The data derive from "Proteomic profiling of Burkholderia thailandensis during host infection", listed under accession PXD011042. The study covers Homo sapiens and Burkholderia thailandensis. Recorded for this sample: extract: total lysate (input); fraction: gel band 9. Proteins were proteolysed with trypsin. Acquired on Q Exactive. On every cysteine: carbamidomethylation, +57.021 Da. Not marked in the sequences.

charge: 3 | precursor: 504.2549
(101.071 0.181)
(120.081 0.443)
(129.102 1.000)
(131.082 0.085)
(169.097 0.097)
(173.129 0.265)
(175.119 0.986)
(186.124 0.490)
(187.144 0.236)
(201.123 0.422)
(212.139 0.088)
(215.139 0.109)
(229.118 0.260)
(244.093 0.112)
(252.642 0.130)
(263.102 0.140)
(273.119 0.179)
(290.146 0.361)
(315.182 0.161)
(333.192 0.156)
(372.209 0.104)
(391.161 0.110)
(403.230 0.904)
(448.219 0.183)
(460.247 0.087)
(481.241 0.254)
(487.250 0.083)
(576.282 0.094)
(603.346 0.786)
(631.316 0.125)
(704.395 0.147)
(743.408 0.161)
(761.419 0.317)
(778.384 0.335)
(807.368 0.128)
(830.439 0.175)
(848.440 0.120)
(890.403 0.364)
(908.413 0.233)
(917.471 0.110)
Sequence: GKFDQSSGTVTLDR (0.99)
PTMs: none | Calculated monoisotopic mass: 1509.7423 Da | Matched intensity: 82% | Species: Burkholderia thailandensis | Observed mass: 1509.743 Da
Ion assignments: 175.119 is y1 | 290.146 is y2 | 403.230 is y3 | 252.642 is y4++ | 603.346 is y5 | 704.395 is y6 | 761.419 is y7 | 848.440 is y8 | 186.124 is b2 | 333.192 is b3 | 448.219 is b4 | 576.282 is b5 | 807.368 is b8 | 908.413 is b9 | 273.119 is y2-NH3 | 487.250 is y4-NH3 | 743.408 is y7-H2O | 372.209 is y7-H2O++ | 830.439 is y8-H2O | 917.471 is y9-H2O | 169.097 is b2-NH3 | 315.182 is b3-H2O | 890.403 is b9-H2O | 173.129 is int(TV-CO) | 187.144 is int(TL-CO) | 201.123 is int(TV) | 215.139 is int(TL) | 229.118 is int(LD) | 244.093 is int(DQ) | 263.102 is int(FD) | 391.161 is int(FDQ) | 101.071 is Q immonium | 120.081 is F immonium